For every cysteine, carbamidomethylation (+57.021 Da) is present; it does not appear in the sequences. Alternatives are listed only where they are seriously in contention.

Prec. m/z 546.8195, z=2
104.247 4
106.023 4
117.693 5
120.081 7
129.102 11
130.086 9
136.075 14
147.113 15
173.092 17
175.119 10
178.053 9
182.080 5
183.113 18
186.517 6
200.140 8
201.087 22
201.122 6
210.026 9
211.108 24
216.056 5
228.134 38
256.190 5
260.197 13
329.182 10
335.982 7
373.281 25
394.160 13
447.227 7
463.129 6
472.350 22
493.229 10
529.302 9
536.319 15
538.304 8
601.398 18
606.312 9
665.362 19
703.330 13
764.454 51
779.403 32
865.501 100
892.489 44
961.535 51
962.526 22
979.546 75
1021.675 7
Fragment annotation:
  129.102 y1-H2O
  130.086 y1-NH3
  136.075 Imm-Y
  147.113 y1
  200.140 a2
  211.108 b2-NH3
  228.134 b2
  260.197 y2
  329.182 b3
  373.281 y3
  394.160 internal-TYE
  472.350 y4
  493.229 internal-TYEV
  538.304 p-NH3 2+
  601.398 y5
  703.330 b6-NH3
  764.454 y6
  865.501 y7
  961.535 y8-H2O
  962.526 y8-NH3
  979.546 y8
Best candidate: INTYEVLIK (confidence 0.99)
Modifications: none | Theoretical neutral mass: 1091.6227 Da | Cleavages seen: 8 of 8 | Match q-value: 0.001 | Order taken from the database: none

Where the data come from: Organism: Drosophila melanogaster. Sample conditions: strain: S2 cell line; material: cells; extract: anti-HA immunoprecipitate, in-gel digest. The digestion used trypsin. Measured on Orbitrap Fusion Lumos. Note that fragments of known charge are reported as if singly charged.